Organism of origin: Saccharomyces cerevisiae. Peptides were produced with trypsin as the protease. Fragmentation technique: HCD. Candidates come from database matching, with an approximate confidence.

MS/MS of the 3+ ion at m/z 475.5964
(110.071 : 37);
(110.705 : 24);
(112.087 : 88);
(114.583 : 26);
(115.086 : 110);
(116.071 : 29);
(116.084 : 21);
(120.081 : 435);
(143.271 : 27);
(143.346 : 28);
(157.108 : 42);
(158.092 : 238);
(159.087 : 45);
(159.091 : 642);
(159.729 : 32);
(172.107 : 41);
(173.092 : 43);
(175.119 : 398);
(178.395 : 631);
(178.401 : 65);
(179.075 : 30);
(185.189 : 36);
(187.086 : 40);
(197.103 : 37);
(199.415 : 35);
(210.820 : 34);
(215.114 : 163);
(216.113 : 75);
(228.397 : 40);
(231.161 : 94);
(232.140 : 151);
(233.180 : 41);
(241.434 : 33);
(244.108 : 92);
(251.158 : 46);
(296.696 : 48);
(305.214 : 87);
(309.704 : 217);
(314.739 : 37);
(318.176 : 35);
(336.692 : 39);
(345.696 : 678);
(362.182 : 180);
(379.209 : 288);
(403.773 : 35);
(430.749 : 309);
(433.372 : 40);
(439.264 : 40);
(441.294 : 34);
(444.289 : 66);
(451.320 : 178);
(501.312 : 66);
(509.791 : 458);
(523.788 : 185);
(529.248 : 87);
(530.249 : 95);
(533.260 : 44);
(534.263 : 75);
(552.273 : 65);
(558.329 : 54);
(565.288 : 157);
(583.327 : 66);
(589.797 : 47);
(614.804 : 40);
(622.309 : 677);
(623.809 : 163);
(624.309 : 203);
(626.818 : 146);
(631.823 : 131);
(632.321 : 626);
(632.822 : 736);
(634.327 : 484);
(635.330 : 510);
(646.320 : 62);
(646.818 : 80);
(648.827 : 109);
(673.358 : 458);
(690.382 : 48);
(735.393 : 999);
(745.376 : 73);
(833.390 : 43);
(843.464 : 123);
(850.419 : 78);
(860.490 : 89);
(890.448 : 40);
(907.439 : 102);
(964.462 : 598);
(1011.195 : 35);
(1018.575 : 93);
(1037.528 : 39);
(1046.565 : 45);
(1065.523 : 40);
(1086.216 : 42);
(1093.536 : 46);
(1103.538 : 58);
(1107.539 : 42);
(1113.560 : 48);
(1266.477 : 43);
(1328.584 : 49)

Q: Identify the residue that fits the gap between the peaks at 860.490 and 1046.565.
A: Measured gap 186.075 versus residue mass 186.079: a match to tryptophan (W).

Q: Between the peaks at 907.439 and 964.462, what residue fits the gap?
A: Gap 57.023: glycine (G), residue mass 57.021.

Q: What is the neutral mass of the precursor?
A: 1423.767 Da [(m/z − 1.00728) × 3].

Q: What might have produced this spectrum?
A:
  (+304.21)-RGGDLGWFGR, probability 99%

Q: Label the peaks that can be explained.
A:
735.393: y6
345.696: b4^2
622.309: y5
159.091: imm(W)
964.462: y9
673.358: b4-17
120.081: imm(F)
175.119: y1
430.749: b6^2
379.209: y3
158.092: y1-17
523.788: b7^2
362.182: y3-17
215.114: y2-17
565.288: y4
232.140: y2
843.464: b6-17
907.439: y8
231.161: b1^2
1018.575: a7
244.108: int GW
860.490: b6
112.087: imm(R-17)
305.214: cleaved tag
850.419: y7
216.113: int GW-28
501.312: b2-17
558.329: b3-17
690.382: b4
251.158: b2-17^2
1046.565: b7
833.390: y7-17
157.108: y1-18
336.692: b4-18^2

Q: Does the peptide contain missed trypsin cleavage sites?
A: Cleavage did not occur after R1; the total is 1.

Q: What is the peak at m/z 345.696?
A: That peak, m/z 345.696, is b4^2: the first 4 residues (RGGD), charge 2+.

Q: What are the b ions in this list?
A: b1, b4, b6 and b7.